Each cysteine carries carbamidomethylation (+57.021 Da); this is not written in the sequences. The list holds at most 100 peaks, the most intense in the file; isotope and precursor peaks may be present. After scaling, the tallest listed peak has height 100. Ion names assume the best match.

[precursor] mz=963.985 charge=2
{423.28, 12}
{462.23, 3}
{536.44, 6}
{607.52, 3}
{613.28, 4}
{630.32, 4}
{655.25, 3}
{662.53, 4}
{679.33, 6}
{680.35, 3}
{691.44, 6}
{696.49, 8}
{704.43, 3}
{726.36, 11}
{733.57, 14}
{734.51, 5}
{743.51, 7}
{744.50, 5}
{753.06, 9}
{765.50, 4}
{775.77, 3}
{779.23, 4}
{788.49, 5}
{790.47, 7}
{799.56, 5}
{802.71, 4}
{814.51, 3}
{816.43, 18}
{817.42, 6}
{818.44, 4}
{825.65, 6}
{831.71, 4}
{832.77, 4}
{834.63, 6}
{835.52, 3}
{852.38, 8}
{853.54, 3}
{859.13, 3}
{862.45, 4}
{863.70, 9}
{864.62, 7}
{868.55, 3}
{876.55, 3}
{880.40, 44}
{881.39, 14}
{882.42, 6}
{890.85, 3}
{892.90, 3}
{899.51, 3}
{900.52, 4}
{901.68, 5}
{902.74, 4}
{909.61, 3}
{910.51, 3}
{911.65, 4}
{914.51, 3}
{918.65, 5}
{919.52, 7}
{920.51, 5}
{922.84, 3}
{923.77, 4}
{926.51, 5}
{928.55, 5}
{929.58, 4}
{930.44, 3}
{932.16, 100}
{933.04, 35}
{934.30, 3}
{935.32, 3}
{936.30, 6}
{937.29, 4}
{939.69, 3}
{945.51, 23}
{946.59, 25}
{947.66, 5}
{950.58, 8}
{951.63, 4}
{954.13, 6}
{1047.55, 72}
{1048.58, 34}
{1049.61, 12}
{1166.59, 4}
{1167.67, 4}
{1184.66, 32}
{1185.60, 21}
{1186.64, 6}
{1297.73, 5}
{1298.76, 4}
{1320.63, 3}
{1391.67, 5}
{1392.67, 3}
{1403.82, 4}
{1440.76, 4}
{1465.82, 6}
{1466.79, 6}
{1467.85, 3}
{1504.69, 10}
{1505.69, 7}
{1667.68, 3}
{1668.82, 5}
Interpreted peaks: 423.28 (y3); 462.23 (b4); 536.44 (y4); 607.52 (y5); 613.28 (b6-NH3); 630.32 (b6); 726.36 (b7-NH3); 733.57 (y14^2+); 753.06 (b15^2+); 765.50 (y7); 790.47 (y15^2+); 852.38 (a8); 862.45 (b8-H2O); 876.55 (y8-NH3); 880.40 (b8); 881.39 (b8 isotope); 950.58 (y9); 951.63 (y9 isotope); 1047.55 (y10); 1048.58 (y10 isotope); 1166.59 (y11-H2O); 1167.67 (y11-NH3); 1184.66 (y11); 1185.60 (y11 isotope); 1297.73 (y12); 1298.76 (y12 isotope); 1320.63 (b13); 1391.67 (b14); 1392.67 (b14 isotope); 1465.82 (y14); 1466.79 (y14 isotope); 1504.69 (b15); 1505.69 (b15 isotope)
Putative peptide: AEM(ox)NPALHPGQSAAIYLK (prob. 99%)
Modified residues: oxidation on M3
Formula: C85H135N23O26S
Monoisotopic mass: 1925.9669 Da
Intensity explained: 44%
Backbone bonds with an ion: 10 of 17
Order not shown by the fragments: A1-M3, P5-A6, G10-Q11, S12-A13, Y16-K18

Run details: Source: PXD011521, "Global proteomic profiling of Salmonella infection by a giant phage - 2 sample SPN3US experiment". Enzyme: trypsin. Recorded on LTQ Orbitrap Velos. Fragments were measured at unit resolution, so match them within 0.5 m/z.